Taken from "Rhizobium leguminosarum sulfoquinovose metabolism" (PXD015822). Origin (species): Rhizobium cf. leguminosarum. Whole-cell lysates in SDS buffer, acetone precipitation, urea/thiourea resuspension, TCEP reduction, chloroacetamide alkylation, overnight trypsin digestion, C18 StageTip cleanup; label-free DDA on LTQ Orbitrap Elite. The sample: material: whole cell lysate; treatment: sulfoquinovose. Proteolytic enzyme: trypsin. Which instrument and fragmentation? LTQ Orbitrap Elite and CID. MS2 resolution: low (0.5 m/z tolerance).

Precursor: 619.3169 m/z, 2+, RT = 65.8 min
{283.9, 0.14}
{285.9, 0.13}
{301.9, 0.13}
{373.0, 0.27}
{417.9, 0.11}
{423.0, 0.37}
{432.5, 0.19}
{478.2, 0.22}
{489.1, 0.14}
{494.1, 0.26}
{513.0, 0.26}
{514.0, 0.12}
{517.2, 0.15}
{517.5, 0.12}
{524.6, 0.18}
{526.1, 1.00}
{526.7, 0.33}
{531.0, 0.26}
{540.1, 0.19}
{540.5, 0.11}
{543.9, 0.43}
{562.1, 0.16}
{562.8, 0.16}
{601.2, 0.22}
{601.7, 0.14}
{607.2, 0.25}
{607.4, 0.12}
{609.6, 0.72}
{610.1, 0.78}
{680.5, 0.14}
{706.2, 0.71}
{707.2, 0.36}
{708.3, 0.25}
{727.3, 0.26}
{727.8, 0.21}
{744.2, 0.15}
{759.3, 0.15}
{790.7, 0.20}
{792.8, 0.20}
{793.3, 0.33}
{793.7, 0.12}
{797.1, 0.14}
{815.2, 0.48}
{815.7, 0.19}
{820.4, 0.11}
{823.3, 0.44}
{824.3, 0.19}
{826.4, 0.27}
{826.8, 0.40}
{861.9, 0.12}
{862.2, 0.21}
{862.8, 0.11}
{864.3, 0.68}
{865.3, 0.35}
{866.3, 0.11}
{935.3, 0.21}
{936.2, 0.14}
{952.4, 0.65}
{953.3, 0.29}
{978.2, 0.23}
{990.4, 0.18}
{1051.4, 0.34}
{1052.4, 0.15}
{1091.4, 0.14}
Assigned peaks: 285.9 -> b3, 423.0 -> y3, 494.1 -> y4, 526.1 -> y9²⁺, 607.2 -> y5, 610.1 -> precursor-H2O²⁺, 708.3 -> y6, 744.2 -> b7, 797.1 -> b8-H2O, 815.2 -> b8, 823.3 -> y7, 824.3 -> y7 iso1, 935.3 -> y8-NH3, 936.2 -> y8-NH3 iso1, 952.4 -> y8, 953.3 -> y8 iso1, 978.2 -> b9, 1051.4 -> y9, 1052.4 -> y9 iso1, 1091.4 -> b10
Plausible peptides:
1. GEVEDTLAYLK (confidence 0.99)
PTMs: none; Formula: C55H88N12O20; Monoisotopic mass: 1236.6238 Da; Precursor mass error: -3.7 ppm; Explained intensity: 39%; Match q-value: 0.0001; Neutral mass: 1236.619 Da